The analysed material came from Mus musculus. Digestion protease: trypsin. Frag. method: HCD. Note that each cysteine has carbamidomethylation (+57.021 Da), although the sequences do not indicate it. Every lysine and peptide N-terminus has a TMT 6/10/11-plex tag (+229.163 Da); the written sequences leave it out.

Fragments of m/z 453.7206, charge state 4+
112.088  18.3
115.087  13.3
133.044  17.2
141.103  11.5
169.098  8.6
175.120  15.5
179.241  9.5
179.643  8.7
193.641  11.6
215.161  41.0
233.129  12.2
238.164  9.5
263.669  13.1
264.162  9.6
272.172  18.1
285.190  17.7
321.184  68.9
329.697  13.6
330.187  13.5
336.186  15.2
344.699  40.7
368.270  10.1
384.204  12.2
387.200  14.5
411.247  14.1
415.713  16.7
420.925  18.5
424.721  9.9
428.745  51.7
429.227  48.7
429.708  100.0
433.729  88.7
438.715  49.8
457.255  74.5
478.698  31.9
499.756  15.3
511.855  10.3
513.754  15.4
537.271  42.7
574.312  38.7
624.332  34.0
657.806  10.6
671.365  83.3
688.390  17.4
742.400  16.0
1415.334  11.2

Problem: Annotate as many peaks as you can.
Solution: y1+ +R = 175.120, y2+ +P = 272.172, y5+ +PYR = 688.390, y5++ = 344.699, y7++ +PA = 428.745, y8++ +G = 457.255, y9++ +C = 537.271, b1++ +R = 193.641, b6++ = 478.698, y3-NH3+ = 411.247, y4-NH3+ = 574.312, y5-NH3+ = 671.365, y5-NH3++ = 336.186, y6-NH3+ = 742.400, b3-H3PO4++ = 263.669, b4-H3PO4++ = 321.184, b6-H3PO4++ = 429.708, b8-H3PO4++ = 513.754, parent-H3PO4++++ = 429.227, internal-PA-CO = 141.103, internal-PA = 169.098, imm(R-NH3) = 112.088, imm(C(cam)) = 133.044

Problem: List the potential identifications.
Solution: RAS[Phospho]DCGPAPYRPR - high

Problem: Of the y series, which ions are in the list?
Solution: y1, y2, y5, y7, y8 and y9.

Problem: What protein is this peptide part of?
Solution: SH2 domain-containing protein 5 (Sh2d5, Q8JZW5), residues 10 to 22.

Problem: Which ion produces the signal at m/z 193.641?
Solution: m/z 193.641 is identified as b1++, representing the first residue (R), charge 2+.